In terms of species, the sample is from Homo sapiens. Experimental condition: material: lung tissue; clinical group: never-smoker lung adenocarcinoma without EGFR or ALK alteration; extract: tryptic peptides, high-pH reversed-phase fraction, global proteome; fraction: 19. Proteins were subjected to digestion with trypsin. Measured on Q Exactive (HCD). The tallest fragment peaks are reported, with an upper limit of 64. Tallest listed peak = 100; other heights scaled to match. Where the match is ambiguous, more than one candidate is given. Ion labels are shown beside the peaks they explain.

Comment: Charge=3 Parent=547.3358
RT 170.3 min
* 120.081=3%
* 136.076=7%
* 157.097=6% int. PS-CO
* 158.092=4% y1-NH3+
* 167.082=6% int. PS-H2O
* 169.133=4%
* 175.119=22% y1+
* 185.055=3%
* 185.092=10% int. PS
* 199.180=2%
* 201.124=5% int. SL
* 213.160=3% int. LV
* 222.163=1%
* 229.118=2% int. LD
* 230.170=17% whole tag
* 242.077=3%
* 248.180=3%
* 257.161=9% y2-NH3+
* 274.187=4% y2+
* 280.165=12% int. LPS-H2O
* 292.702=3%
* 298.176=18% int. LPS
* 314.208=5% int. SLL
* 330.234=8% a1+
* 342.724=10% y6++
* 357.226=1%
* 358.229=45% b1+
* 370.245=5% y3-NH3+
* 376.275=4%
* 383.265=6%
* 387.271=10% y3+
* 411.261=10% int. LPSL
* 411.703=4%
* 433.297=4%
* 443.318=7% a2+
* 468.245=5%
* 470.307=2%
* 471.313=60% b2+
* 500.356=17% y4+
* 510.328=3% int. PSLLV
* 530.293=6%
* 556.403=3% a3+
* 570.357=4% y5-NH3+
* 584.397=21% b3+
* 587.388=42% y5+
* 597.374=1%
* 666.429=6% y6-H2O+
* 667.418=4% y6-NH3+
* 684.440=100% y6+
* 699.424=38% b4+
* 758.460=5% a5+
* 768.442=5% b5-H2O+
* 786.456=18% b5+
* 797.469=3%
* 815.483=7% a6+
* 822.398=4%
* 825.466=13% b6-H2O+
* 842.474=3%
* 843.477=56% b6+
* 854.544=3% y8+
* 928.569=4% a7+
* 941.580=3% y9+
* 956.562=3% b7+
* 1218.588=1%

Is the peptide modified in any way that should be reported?
Affirmative: a TMT 6/10/11-plex tag on the N-terminus.

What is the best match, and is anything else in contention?
(tmt)-QLLDSGLPSLLVR, probability 99%

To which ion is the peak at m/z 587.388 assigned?
The identity of the m/z 587.388 peak is y5+: the last 5 residues (SLLVR), charge 1+.

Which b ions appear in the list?
b1, b2, b3, b4, b5, b6 and b7.